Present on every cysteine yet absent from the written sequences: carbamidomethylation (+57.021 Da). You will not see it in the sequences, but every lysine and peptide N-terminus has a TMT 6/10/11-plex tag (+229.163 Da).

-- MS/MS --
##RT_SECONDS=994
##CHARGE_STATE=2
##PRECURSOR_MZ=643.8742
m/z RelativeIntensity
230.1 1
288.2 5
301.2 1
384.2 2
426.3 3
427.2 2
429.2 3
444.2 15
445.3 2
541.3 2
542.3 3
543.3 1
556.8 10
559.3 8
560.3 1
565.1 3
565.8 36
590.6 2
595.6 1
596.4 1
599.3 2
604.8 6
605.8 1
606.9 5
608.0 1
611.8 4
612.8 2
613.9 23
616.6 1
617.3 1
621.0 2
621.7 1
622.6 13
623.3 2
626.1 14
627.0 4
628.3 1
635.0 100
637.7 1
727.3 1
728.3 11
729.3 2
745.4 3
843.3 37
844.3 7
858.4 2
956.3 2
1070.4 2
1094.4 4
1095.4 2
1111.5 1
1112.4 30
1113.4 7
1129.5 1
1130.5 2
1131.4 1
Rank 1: AQLGEDIRR
Confidence in the match: confident
Not ruled out: -
Chemical formula: C51[13C]4H96N17[15N]O17; Monoisotopic mass: 1285.7305 Da; Share of listed intensity explained: 59%; Backbone bonds with an ion: 6 of 8; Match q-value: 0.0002; Species: Homo sapiens; Measured neutral mass: 1285.734 Da; Order not fixed by the main ion series: A1-Q2, I7-R8
Peak annotations: 444.2 y3, 559.3 y4, 745.4 y6, 429.2 b2, 599.3 b4, 843.3 b6, 1112.4 b8, 556.8 b8++, 426.3 y3-H2O, 728.3 b5 or y6-NH3, 635.0 prec-H2O++, 445.3 y3 13C, 560.3 y4 13C, 844.3 b6 13C, 1113.4 b8 13C

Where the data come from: The sample comes from Homo sapiens. Conditions of this sample: material: cultured cells (cell lysate); medium: RPMI with 10% FBS. Digestion protease: trypsin. Instrument and fragmentation method: Orbitrap Fusion Lumos, CID. Fragment masses are of low resolution, good to about 0.5 m/z.